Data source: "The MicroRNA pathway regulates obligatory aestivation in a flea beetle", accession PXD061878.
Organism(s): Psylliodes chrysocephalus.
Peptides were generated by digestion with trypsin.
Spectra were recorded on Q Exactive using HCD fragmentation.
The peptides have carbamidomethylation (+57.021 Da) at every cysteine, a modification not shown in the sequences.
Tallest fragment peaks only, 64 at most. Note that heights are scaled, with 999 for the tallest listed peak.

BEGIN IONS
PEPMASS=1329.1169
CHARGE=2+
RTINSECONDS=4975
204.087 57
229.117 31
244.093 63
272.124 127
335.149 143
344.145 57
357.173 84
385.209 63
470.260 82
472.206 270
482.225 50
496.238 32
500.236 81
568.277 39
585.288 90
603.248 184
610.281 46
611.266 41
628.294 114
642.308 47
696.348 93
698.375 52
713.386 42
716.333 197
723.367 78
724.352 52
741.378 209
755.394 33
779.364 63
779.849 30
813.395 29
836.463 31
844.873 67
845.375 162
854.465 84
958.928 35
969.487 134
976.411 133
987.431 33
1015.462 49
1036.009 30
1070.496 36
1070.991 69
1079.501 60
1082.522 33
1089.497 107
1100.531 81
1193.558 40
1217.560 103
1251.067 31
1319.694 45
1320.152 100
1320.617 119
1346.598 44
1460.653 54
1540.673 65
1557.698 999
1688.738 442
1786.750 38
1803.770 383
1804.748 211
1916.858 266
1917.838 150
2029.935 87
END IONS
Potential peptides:
  GVDLDQLLDMPNEQLMELMHCR | very strong, 99%
Mods: only the fixed ones; Calculated mass: 2656.2118 Da; Error: +2.8 ppm; Backbone bonds with an ion: 19 of 21; From protein: 40S ribosomal protein S15 (PSYICH_LOCUS1967, A0A9P0G803); Residues: 22-43; Protein's organism: Psylliodes chrysocephalus; Residues whose order the peaks leave open: G1-V2, C21-R22
Peak labels: 229.12 internal DL, 244.09 internal DQ, 272.12 b3, 335.15 y2, 344.15 internal DLD, 385.21 b4, 470.26 internal LDQL, 472.21 y3, 482.23 b5-H2O, 500.24 b5, 603.25 y4, 610.28 b6-H2O, 611.27 b6-NH3, 628.29 b6, 713.39 a7, 716.33 y5, 723.37 b7-H2O, 724.35 b7-NH3, 741.38 b7, 844.87 y13²⁺, 845.38 y6, 854.47 b8, 958.93 y15²⁺, 969.49 b9, 976.41 y7, 1015.46 y16²⁺, 1070.50 y17-H2O²⁺, 1070.99 y17-NH3²⁺, 1079.50 y17²⁺, 1082.52 b10-H2O, 1089.50 y8, 1100.53 b10, 1193.56 y19²⁺, 1217.56 y9, 1251.07 y20²⁺, 1346.60 y10, 1460.65 y11, 1540.67 y12-NH3, 1557.70 y12, 1688.74 y13, 1786.75 y14-NH3, 1803.77 y14, 1916.86 y15, 2029.94 y16